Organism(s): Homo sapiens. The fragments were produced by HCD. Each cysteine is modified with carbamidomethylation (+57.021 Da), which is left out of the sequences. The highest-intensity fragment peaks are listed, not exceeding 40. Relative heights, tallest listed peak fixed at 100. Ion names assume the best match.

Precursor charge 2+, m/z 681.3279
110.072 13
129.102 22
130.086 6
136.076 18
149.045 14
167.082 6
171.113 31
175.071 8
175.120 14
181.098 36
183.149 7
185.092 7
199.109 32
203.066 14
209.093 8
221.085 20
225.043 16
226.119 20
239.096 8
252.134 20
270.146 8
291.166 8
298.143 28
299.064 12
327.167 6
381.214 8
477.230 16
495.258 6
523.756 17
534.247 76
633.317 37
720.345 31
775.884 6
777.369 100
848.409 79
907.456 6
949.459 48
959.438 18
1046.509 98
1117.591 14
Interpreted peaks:
m/z 175.120: y1+
m/z 477.230: y5+
m/z 534.247: y6+
m/z 633.317: y7+
m/z 720.345: y8+
m/z 777.369: y9+
m/z 848.409: y10+
m/z 949.459: y11+
m/z 1046.509: y12+
m/z 523.756: y12++
m/z 203.066: b2+
m/z 298.143: b3-H2O+
m/z 175.071: a2+
m/z 171.113: internal-PT-CO
m/z 181.098: internal-PT-H2O
m/z 199.109: internal-PT
m/z 252.134: internal-PTA-H2O
m/z 270.146: internal-PTA
m/z 327.167: internal-PTAG
Putative IDs:
#1 N[+0.9840]SLPTAGSVGGGMGR (0.99)
Monoisotopic mass: 1360.6405 Da | Precursor mass error: +0.5 ppm | Intensity explained: 74% | Bonds covered: 10 of 14 | From protein: Protein Smaug homolog 1 (SAMD4A, Q9UPU9) | Residues: 579-593 | Species: Homo sapiens | Neutral mass: 1360.641 Da | Residues the ladder does not order: N1-S2, G11-G14